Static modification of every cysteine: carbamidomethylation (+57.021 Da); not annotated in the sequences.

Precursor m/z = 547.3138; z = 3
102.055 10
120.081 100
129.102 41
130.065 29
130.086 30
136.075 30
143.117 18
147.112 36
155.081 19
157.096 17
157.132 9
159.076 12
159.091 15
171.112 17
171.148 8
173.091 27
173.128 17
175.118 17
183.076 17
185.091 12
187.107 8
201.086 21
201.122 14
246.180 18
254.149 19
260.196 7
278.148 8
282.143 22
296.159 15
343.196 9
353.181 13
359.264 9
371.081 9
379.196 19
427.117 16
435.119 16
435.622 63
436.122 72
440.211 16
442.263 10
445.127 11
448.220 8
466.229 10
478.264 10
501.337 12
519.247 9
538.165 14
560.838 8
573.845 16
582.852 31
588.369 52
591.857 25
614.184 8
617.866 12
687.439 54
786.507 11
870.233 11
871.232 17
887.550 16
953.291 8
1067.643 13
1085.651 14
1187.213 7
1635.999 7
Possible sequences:
* EAVASPPTTVVSAALVK (prob. 99%)
Elemental formula: C73H126N18O24
Calculated mass: 1638.9192 Da
Share of listed intensity explained: 42%
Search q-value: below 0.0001
Precursor neutral mass: 1638.920 Da
Residues whose order the peaks leave open: E1-A2, V3-S5, P7-T8
Labelled peaks:
y1: 147.112
y2: 246.180
y3: 359.264
y5: 501.337
y6: 588.369
y7: 687.439
y8: 786.507
y9: 887.550
y11: 1085.651
y12++: 591.857
b2: 201.086
y1-H2O: 129.102
y1-NH3: 130.086
y11-H2O: 1067.643
y12-H2O++: 582.852
b2-H2O: 183.076
b3-H2O: 282.143
b4-H2O: 353.181
b5-H2O: 440.211
a1: 102.055
a2: 173.091
PPT-H2O internal: 278.148
PPT internal: 296.159
SAAL internal: 343.196

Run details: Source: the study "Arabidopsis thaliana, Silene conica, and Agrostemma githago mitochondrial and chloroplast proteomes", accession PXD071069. Sample conditions: organism: Arabidopsis thaliana; strain: Col-0; material: purified chloroplasts from rosette leaves; time: about 9 weeks after sowing; medium: potting mix, short day (10 h light); extract: PreOmics iST lysis, S-trap tryptic digest. The proteins had been digested by trypsin. For these measurements the instrument was Q Exactive HF and fragmentation was done by HCD.